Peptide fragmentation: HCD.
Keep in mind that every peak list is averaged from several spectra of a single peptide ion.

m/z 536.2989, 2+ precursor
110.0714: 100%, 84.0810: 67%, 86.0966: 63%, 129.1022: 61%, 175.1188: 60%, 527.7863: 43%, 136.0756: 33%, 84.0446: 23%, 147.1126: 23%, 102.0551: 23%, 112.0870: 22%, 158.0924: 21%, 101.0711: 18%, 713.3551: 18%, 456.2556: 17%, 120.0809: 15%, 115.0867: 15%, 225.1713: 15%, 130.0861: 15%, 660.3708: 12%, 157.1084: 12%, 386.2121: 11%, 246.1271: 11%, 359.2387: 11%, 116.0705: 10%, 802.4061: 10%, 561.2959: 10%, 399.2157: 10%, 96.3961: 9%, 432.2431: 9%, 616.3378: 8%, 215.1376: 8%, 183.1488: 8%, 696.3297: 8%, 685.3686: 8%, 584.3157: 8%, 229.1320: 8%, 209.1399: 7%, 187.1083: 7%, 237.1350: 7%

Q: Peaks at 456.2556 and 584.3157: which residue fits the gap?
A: For a gap of 128.0601, the match is glutamine (Q), with residue mass 128.0586.

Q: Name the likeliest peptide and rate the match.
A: RIGEQELAR
Estimated probability: 0.99

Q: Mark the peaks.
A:
84.0446	Imm-E-H2O
86.0966	Imm-L/I
101.0711	Imm-Q
102.0551	Imm-E
112.0870	Imm-R-NH3
157.1084	y1-H2O
158.0924	y1-NH3
175.1188	y1
229.1320	y2-NH3
359.2387	y3
456.2556	b4
527.7863	precursor-NH3++
584.3157	b5
616.3378	y5
685.3686	a6
696.3297	b6-NH3
713.3551	b6
802.4061	y7

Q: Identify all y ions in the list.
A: y1, y3, y5 and y7.

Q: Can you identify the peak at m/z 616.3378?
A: You are looking at y5 at m/z 616.3378, which corresponds to the last 5 residues (QELAR), charge 1+.